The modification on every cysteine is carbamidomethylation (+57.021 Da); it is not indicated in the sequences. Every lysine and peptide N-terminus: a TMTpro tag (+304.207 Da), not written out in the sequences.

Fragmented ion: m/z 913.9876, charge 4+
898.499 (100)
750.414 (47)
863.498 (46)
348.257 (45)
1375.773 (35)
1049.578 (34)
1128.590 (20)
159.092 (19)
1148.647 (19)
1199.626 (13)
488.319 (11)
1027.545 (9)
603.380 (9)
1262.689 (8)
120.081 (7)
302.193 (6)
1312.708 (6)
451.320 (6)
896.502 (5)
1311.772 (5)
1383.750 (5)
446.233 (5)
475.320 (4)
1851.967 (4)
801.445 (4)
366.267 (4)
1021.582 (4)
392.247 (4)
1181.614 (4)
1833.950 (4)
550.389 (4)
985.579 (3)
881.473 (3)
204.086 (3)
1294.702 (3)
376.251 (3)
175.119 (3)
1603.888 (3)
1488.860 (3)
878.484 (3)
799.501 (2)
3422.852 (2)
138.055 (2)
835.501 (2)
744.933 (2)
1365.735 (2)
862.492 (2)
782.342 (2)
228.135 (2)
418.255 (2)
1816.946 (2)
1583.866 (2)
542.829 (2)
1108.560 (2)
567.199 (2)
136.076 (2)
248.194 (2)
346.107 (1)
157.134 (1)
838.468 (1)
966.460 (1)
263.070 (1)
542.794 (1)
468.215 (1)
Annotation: 120.081 = imm F | 159.092 = imm W | 175.119 = y1 | 228.135 = int(VQ) | 263.070 = int(M[+15.9949]D) | 348.257 = a1 | 376.251 = b1 | 475.320 = b2 | 488.319 = y4 | 603.380 = b3 | 750.414 = b4 | 799.501 = b5-64 | 801.445 = y7 | 835.501 = a5 | 863.498 = b5 | 881.473 = y8-17 | 898.499 = y8 | 985.579 = b6-64 | 1021.582 = a6 | 1027.545 = y9 | 1049.578 = b6 | 1128.590 = y10 | 1148.647 = b7 | 1181.614 = y11-18 | 1199.626 = y11 | 1262.689 = b8 | 1294.702 = y12-18 | 1311.772 = b9-64 | 1312.708 = y12 | 1365.735 = y13-18 | 1375.773 = b9 | 1383.750 = y13 | 1488.860 = b10 | 1583.866 = y15 | 1833.950 = b13-18 | 1851.967 = b13
Proposed peptides:
#1 AVQM[+15.9949]LWVNLIM[+15.9949]DTFASLALATEPPTDSLLR, very strong, 99%
Modified residues: oxidation on M4 and oxidation on M11; Monoisotopic mass: 3651.9217 Da; Precursor mass error: -0.1 ppm; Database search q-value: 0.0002; Protein: Plasma membrane calcium-transporting ATPase 4 (Atp2b4, Q64542); Protein positions: 872-901; Protein's organism: Rattus norvegicus

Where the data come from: Organism(s): Rattus norvegicus. Sample conditions: material: hippocampus; time: aged (70 weeks old at start); tmt mix: ethanol gavage and water gavage rats; fraction: 4. For digestion, trypsin was used. Instrument used: Q Exactive HF.